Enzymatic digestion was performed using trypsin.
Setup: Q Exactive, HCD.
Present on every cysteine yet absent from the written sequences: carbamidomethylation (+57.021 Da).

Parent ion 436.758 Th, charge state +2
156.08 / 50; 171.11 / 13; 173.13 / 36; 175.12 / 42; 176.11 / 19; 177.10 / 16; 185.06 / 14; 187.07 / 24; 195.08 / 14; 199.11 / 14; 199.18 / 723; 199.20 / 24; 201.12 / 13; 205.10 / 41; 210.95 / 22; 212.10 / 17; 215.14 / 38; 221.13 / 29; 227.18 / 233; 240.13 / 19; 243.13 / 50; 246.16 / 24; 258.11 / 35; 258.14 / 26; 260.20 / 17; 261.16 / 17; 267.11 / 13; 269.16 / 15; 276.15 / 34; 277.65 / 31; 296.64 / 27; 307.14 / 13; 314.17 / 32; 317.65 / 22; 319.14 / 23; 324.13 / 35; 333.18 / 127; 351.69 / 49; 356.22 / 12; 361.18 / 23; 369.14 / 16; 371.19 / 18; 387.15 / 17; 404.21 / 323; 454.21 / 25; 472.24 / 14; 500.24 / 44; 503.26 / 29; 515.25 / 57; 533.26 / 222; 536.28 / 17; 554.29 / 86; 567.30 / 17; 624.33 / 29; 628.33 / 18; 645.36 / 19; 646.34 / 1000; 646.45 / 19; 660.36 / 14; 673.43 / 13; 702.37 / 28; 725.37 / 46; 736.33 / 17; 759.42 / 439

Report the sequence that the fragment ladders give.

Precursor m/z 436.758 at 2+ works out to 871.501 Da neutral mass.

Take water plus a proton (19.018) as the start and read the y series from the C-terminus:
y2 276.15: +257.13 = a gap, perhaps A + W, or E + K, or R + T
y3 333.18: +57.03 = G
y4 404.21: +71.03 = A
y5 533.26: +129.05 = E
y6 646.34: +113.08 = L/I
y7 759.42: +113.08 = L/I
Gap from the last y ion to MH+: 113.09 = L/I

Putting the steps together: LLLEAG<257.13>. This is not a full sequence. Mass does not tell L from I, so L stands for either.

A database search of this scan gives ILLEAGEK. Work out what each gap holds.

- EK: calculated 257.138, observed 257.13
Peptide mass: 871.501 Da (calculated).

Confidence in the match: confident, 99%
Annotated peaks:
m/z 187.07: GE internal
m/z 199.18: a2
m/z 215.14: LE-CO internal
m/z 227.18: b2
m/z 243.13: LE internal
m/z 258.11: EAG internal
m/z 258.14: y2-H2O
m/z 276.15: y2
m/z 314.17: LEA internal
m/z 333.18: y3
m/z 371.19: LEAG internal
m/z 387.15: EAGE internal
m/z 404.21: y4
m/z 515.25: y5-H2O
m/z 533.26: y5
m/z 628.33: y6-H2O
m/z 646.34: y6
m/z 759.42: y7